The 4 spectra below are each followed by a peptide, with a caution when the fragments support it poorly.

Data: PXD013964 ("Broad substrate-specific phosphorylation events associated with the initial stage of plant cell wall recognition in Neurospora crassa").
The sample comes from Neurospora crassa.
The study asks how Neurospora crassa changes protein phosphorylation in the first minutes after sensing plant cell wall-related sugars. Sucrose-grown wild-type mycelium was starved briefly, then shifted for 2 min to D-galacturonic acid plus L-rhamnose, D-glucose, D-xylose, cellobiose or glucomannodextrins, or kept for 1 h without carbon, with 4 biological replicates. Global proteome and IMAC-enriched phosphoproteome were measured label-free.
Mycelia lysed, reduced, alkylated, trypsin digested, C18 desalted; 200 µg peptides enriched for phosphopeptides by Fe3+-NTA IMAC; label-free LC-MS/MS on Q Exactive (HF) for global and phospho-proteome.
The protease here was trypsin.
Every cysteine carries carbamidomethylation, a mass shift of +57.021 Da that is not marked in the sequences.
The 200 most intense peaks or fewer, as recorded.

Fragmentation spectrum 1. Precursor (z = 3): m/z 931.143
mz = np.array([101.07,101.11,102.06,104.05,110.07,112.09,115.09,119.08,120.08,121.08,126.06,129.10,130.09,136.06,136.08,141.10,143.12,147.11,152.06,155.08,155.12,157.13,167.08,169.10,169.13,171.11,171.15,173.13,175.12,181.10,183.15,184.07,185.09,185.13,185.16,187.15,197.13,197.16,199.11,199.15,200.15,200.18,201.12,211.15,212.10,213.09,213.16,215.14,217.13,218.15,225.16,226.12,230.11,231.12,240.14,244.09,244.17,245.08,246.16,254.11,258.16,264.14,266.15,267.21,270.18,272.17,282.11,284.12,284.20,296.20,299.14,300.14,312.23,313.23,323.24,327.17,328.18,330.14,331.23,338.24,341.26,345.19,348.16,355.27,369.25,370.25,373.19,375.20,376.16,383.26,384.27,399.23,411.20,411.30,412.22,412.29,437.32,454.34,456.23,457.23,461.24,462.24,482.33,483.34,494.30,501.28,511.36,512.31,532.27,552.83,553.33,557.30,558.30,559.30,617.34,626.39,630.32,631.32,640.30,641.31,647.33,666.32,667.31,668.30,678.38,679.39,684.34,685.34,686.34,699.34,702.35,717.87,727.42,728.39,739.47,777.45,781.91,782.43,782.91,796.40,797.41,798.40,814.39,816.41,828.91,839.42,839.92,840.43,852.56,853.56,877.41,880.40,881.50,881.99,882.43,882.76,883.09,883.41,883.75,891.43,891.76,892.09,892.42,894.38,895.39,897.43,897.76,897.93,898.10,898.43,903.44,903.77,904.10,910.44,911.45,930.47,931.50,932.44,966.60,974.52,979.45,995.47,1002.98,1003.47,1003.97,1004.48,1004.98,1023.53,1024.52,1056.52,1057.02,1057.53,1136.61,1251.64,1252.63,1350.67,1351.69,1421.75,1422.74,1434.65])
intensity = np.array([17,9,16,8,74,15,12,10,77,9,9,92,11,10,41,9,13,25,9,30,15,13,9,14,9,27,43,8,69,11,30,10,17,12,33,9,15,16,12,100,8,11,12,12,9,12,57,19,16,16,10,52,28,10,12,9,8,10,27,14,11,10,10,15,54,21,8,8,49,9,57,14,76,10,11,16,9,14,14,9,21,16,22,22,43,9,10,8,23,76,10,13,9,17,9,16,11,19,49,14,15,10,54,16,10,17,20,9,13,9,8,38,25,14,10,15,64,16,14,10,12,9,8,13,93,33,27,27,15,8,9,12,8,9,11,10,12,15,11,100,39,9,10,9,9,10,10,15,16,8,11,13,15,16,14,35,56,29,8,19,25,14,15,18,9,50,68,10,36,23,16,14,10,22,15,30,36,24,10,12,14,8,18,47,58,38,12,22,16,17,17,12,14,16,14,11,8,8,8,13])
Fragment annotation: 147.11: y_1, 218.15: y_2, 331.23: y_3, 494.30: y_4, 678.38: y_6, 777.45: y_7, 828.91: y_14 2+, 199.15: b_2, 312.23: b_3, 411.30: b_4, 482.33: b_5, 129.10: y_1-H2O, 130.09: y_1-NH3, 201.12: y_2-NH3, 1056.52: y_19-H3PO4 2+, 171.15: a_2, 454.34: a_5, 226.12: internal-PGA, 270.18: internal-VAV, 284.20: internal-LVA, 330.14: internal-PSY-H2O, 348.16: internal-PSY, 373.19: internal-PGAF, 383.26: internal-VLVA, 532.27: internal-PSYLA, 101.07: Imm-Q, 101.11: Imm-K, 110.07: Imm-H, 120.08: Imm-F, 136.08: Imm-Y, 121.08: Imm-F M+1, 313.23: b_3 M+1, 384.27: internal-VLVA M+1, 483.34: b_5 M+1, 679.39: y_6 M+1, 1057.02: y_19-H3PO4 2+ M+1, 1057.53: y_19-H3PO4 2+ M+2
Plausible peptides: {"VVLVAVPGAFT[+79.9663]PTCQQQHVPSYLAK isolated at M+1": "low, 55%", "VVLVAVPGAFTPT[+79.9663]CQQQHVPSYLAK isolated at M+1": "very low, 30%"}
These differ only in where the modification sits.
Organism: Neurospora crassa

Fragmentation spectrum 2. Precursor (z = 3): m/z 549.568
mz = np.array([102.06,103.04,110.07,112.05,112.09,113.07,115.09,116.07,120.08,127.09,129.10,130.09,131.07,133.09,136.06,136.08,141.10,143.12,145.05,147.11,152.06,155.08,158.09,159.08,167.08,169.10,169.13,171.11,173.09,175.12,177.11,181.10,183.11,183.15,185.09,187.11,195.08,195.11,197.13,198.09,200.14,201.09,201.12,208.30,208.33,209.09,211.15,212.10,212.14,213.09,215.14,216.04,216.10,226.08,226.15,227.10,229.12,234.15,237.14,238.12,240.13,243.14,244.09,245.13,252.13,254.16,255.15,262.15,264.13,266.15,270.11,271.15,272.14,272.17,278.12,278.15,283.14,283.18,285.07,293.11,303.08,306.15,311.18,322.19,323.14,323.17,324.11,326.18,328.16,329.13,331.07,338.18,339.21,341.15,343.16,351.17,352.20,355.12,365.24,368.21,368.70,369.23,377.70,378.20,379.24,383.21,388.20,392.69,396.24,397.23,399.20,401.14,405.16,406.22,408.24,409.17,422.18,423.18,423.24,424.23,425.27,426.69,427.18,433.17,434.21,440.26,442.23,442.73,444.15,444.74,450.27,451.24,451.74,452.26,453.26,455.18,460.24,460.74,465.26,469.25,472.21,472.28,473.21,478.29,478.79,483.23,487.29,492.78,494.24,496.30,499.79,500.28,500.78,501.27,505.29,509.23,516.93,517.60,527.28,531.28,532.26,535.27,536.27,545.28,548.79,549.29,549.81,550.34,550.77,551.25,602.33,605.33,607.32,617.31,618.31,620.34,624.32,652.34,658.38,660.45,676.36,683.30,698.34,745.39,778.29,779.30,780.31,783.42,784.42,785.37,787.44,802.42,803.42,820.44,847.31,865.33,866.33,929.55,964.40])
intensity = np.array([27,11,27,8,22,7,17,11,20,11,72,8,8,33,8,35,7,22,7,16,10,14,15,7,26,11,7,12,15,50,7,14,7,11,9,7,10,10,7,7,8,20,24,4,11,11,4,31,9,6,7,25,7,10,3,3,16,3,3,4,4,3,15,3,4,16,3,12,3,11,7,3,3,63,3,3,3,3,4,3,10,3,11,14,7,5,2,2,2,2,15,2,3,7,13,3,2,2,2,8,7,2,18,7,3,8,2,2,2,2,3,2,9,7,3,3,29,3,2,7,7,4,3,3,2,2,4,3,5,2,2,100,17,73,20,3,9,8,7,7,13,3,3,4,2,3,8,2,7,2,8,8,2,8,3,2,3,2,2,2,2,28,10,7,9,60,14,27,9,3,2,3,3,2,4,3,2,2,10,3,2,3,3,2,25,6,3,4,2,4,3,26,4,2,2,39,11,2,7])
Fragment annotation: 175.12: y_1, 262.15: y_2, 422.18: y_3, 535.27: y_4, 778.29: y_5, 865.33: y_6, 433.17: y_6 2+, 964.40: y_7, 229.12: b_2, 343.16: b_3, 472.21: b_4, 683.30: b_6, 158.09: y_1-NH3, 245.13: y_2-NH3, 405.16: y_3-NH3, 847.31: y_6-H2O, 455.18: b_4-NH3, 551.25: b_5-H2O, 201.12: a_2, 323.14: internal-NEP-H2O, 341.15: internal-NEP, 102.06: Imm-E, 112.09: Imm-R-NH3, 136.08: Imm-Y, 216.04: Imm-Y(ph), 423.18: y_3 M+1, 473.21: b_4 M+1, 536.27: y_4 M+1, 779.30: y_5 M+1, 866.33: y_6 M+1
Plausible peptides: {"VENEPNVSY[+79.9663]ICSR": "very high, 98%"}
Elemental formula: C65H104N19O27PS
Organism: Neurospora crassa

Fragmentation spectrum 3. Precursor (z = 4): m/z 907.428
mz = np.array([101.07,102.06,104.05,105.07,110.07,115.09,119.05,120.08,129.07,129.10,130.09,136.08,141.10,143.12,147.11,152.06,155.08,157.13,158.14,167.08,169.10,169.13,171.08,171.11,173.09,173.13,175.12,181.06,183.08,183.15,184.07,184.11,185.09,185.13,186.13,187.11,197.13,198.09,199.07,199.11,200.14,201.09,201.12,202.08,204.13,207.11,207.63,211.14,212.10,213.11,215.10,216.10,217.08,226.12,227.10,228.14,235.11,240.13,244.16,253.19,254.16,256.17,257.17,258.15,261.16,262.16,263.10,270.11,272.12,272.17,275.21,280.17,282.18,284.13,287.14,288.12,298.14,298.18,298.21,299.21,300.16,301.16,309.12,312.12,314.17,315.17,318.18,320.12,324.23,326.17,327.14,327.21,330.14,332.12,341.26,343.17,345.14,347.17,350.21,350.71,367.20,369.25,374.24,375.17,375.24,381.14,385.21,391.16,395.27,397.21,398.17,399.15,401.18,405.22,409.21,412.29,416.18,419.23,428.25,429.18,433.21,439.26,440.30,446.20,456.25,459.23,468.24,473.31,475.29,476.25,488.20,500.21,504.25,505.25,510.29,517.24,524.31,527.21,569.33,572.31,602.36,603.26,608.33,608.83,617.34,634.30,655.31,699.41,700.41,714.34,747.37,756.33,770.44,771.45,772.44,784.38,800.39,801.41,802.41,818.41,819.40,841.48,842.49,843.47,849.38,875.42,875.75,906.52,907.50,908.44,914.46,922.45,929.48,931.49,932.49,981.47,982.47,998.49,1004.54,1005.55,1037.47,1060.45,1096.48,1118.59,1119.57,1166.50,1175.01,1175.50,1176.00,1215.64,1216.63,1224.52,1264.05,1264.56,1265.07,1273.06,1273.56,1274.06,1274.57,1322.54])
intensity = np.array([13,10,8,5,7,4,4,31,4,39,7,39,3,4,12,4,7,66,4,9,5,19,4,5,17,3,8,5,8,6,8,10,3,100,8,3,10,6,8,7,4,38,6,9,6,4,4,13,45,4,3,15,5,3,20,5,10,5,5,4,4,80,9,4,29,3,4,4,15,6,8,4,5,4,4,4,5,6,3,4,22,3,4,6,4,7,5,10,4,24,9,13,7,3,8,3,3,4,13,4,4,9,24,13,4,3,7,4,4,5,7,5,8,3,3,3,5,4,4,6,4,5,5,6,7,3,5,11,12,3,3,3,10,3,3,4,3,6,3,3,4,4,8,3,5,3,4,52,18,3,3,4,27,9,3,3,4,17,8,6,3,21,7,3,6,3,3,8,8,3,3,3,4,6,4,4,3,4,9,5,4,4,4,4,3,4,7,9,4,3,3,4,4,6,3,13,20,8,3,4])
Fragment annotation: 147.11: y_1, 204.13: y_2, 261.16: y_3, 374.24: y_4, 473.31: y_5, 602.36: y_6, 699.41: y_7, 350.21: y_7 2+, 770.44: y_8, 841.48: y_9, 1004.54: y_10, 1118.59: y_11, 1215.64: y_12, 608.33: y_12 2+, 185.13: b_2, 300.16: b_3, 504.25: b_5, 818.41: b_8, 931.49: b_9, 129.10: y_1-H2O, 130.09: y_1-NH3, 187.11: y_2-NH3, 914.46: b_9-NH3, 157.13: a_2, 476.25: a_5, 141.10: internal-AP-CO, 143.12: internal-GL-CO, 169.10: internal-AP, 171.11: internal-GL, 184.07: internal-SN-H2O, 184.11: internal-PN-CO, 199.07: internal-TD-H2O, 199.11: internal-PE-CO, 200.14: internal-NI-CO, 202.08: internal-SN, 207.11: internal-YA-CO, 212.10: internal-PN, 217.08: internal-TD, 227.10: internal-PE, 228.14: internal-NI, 235.11: internal-YA, 240.13: internal-AAP, 258.15: internal-GLS, 263.10: internal-DF, 298.14: internal-APE, 315.17: internal-LSN, 318.18: internal-FGL, 320.12: internal-DFG, 326.17: internal-PEV, 327.21: internal-VIGG, 375.17: internal-PNY, 391.16: internal-ADFG, 397.21: internal-APEV, 405.22: internal-FGLS, 428.25: internal-LSNI, 433.21: internal-DFGL, 439.26: internal-PEVI, 446.20: internal-PNYA, 517.24: internal-PNYAA, 102.06: Imm-E, 104.05: Imm-M, 120.08: Imm-F, 136.08: Imm-Y, 158.14: a_2 M+1, 186.13: b_2 M+1, 213.11: internal-PN M+1, 262.16: y_3 M+1, 301.16: b_3 M+1, 350.71: y_7 2+ M+1, 375.24: y_4 M+1, 505.25: b_5 M+1, 608.83: y_12 2+ M+1, 700.41: y_7 M+1, 771.45: y_8 M+1, 842.49: y_9 M+1, 932.49: b_9 M+1, 1005.55: y_10 M+1
Plausible peptides: {"IADFGLSNIMTDGNFLKTSCGS[+79.9663]PNYAAPEVIGGK isolated at M+2": "low, 40%", "IADFGLSNIMT[+79.9663]DGNFLKTSCGSPNYAAPEVIGGK isolated at M+2": "very low, 30%", "IADFGLSNIMTDGNFLKTS[+79.9663]CGSPNYAAPEVIGGK isolated at M+2": "very low, 15%", "IADFGLSNIMTDGNFLKT[+79.9663]SCGSPNYAAPEVIGGK isolated at M+2": "very low, 10%"}
These differ only in where the modification sits.
Organism: Neurospora crassa

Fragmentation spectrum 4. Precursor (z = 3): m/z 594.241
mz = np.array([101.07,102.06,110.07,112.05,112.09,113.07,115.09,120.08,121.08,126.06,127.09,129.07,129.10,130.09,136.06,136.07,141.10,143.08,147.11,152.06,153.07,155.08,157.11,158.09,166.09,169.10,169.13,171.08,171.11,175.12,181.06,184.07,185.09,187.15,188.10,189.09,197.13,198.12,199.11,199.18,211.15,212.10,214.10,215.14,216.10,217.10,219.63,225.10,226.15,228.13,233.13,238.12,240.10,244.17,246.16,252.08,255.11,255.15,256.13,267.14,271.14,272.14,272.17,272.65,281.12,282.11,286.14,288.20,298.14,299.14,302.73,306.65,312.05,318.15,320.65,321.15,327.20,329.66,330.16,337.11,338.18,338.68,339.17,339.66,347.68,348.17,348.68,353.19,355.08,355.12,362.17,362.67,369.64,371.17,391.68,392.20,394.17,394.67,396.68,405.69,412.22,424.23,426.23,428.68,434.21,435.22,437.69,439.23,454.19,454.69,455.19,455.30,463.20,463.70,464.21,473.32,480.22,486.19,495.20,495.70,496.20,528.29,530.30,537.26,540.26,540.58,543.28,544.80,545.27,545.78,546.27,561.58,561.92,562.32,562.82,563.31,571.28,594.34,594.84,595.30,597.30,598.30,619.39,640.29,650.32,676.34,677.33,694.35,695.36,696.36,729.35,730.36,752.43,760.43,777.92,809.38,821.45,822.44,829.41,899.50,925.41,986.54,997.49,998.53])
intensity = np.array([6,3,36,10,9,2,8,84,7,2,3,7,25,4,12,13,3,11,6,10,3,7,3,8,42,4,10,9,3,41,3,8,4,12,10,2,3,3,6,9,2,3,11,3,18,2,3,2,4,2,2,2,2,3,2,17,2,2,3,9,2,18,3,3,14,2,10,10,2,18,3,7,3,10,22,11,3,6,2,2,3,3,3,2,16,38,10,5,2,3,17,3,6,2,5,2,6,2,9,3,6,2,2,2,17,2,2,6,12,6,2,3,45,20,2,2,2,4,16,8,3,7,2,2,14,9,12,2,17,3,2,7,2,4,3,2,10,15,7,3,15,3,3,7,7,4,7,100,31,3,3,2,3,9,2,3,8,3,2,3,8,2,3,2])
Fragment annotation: 175.12: y_1, 338.18: y_2, 439.23: y_3, 597.30: y_5, 694.35: y_6, 347.68: y_6 2+, 809.38: y_7, 434.21: b_4, 571.28: b_5, 286.14: b_5 2+, 369.64: b_6 2+, 157.11: y_1-H2O, 158.09: y_1-NH3, 676.34: y_6-H2O, 677.33: y_6-NH3, 338.68: y_6-H2O 2+, 339.17: y_6-NH3 2+, 396.68: y_7-NH3 2+, 640.29: b_6-H3PO4, 320.65: b_6-H3PO4 2+, 394.17: b_7-H3PO4 2+, 437.69: b_8-H3PO4 2+, 495.20: b_9-H3PO4 2+, 543.28: a_5, 561.58: precursor-H3PO4 3+, 238.12: internal-PGT-H2O, 256.13: internal-PGT, 110.07: Imm-H, 112.09: Imm-R-NH3, 136.07: Imm-Y, 321.15: b_6-H3PO4 2+ M+1, 394.67: b_7-H3PO4 2+ M+1, 561.92: precursor-H3PO4 3+ M+1, 598.30: y_5 M+1, 695.36: y_6 M+1, 696.36: y_6 M+2
Plausible peptides: {"RYGGHS[+79.9663]M[+15.9949]SDPGTTYR": "very high, 98%"}
Elemental formula: C70H106N23O28PS
Organism: Neurospora crassa